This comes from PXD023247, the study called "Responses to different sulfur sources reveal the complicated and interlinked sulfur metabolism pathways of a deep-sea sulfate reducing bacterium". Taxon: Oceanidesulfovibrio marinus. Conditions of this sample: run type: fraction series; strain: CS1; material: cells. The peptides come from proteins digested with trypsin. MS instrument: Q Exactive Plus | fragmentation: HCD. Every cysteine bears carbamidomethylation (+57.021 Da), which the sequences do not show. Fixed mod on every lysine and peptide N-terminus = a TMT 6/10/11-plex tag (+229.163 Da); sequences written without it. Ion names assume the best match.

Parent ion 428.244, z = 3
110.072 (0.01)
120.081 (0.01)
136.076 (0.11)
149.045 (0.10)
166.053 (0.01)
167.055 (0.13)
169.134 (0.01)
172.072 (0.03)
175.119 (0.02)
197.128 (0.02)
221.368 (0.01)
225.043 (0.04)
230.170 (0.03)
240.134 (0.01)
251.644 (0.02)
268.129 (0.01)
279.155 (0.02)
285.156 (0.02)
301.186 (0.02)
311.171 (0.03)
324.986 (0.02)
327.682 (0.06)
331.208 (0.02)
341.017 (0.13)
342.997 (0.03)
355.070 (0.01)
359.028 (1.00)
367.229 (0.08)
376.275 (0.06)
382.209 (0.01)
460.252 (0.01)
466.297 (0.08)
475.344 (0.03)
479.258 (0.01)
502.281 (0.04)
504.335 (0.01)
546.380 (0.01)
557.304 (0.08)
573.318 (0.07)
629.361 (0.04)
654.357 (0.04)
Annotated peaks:
| m/z | ion |
|---|---|
| 175.119 | y1 +R |
| 331.208 | y3 +VG |
| 460.252 | y4 +E |
| 557.304 | y5 +P |
| 279.155 | y5++ |
| 654.357 | y6 +P |
| 327.682 | y6++ |
| 367.229 | b1 +H |
| 466.297 | b2 +V |
| 629.361 | b3 +Y |
| 110.072 | imm H |
| 136.076 | imm Y |
| 230.170 | intact tag |
Putative peptide: HVYPPEVGR (99%)
Mods: only the fixed ones
Bonds covered: 7 of 8
Stretches of unproven order: V7-G8